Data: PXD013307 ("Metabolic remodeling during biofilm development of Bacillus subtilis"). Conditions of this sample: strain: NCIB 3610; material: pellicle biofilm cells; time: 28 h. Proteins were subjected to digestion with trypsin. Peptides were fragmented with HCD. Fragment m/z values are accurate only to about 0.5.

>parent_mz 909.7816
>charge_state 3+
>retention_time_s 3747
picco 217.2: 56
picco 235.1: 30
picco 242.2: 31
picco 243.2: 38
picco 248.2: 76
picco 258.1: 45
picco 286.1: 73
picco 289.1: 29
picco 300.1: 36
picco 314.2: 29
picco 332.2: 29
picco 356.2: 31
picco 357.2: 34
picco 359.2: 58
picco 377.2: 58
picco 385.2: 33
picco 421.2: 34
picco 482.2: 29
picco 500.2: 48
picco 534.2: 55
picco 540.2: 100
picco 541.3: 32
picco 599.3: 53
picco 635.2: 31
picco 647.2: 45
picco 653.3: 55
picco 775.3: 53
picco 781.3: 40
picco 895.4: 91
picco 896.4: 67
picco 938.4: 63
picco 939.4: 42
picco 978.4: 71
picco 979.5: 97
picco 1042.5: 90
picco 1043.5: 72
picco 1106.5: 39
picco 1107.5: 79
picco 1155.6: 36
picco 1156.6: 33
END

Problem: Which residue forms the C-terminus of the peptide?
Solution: Residue: lysine (K).

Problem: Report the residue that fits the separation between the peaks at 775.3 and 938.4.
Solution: The interval measures 163.1 and matches tyrosine (Y), residue mass 163.1.

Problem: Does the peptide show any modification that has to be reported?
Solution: No.

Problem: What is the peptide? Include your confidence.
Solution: YAGELIQYPFSSSELFNQLYETK
Estimated probability: 0.99

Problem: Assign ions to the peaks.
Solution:
235.1  b2
248.2  y2
377.2  y3
421.2  b4
534.2  b5
540.2  y4
541.3  y4 M+1
635.2  b11^2
647.2  b6
653.3  y5
775.3  b7
781.3  y6
895.4  y7
896.4  y7 M+1
938.4  b8
939.4  b8 M+1
1042.5  y8
1043.5  y8 M+1
1155.6  y9
1156.6  y9 M+1

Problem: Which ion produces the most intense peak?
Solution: The signal at m/z 540.2 is annotated y4: the last 4 residues (YETK), charge 1+.